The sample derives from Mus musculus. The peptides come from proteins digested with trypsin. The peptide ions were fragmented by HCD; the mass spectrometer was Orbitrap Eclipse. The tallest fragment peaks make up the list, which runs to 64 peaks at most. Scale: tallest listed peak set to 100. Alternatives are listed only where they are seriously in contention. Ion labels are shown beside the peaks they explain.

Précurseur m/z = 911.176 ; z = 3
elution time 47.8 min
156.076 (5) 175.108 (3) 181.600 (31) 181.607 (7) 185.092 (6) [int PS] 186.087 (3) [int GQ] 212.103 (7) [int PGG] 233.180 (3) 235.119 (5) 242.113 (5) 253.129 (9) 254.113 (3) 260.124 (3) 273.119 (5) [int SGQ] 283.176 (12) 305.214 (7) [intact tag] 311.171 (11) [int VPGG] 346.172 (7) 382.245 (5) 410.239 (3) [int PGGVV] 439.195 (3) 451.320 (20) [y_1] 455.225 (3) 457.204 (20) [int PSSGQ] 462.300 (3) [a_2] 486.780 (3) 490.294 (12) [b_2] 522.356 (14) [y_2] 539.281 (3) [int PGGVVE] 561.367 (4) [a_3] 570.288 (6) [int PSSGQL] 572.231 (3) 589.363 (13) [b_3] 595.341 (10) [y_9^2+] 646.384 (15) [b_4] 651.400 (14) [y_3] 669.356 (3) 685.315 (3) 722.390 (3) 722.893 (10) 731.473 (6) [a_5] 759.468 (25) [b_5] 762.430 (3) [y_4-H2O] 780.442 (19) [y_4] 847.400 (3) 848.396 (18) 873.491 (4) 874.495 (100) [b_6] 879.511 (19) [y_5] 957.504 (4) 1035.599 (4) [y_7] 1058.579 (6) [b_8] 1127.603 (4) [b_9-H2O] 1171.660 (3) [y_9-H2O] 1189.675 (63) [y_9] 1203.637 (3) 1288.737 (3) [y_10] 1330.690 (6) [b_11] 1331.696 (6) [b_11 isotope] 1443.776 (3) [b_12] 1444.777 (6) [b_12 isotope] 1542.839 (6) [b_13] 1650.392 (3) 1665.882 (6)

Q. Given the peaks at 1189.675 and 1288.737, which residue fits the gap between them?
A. Spacing 99.062 -> valine (V), residue mass 99.068.

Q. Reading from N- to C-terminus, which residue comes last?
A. The residue is lysine (K).

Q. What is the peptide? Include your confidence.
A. {"(+304.21)-GQVGLDPSSGQLVPGGVVEEAK(+304.21)": 0.99}

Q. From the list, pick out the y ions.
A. y1, y2, y3, y4, y5, y7, y9 and y10.

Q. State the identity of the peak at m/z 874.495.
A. What appears at m/z 874.495 is b_6, namely the first 6 residues (GQVGLD), charge 1+.

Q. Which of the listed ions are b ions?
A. b2, b3, b4, b5, b6, b8, b11, b12 and b13.

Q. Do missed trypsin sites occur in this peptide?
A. Zero.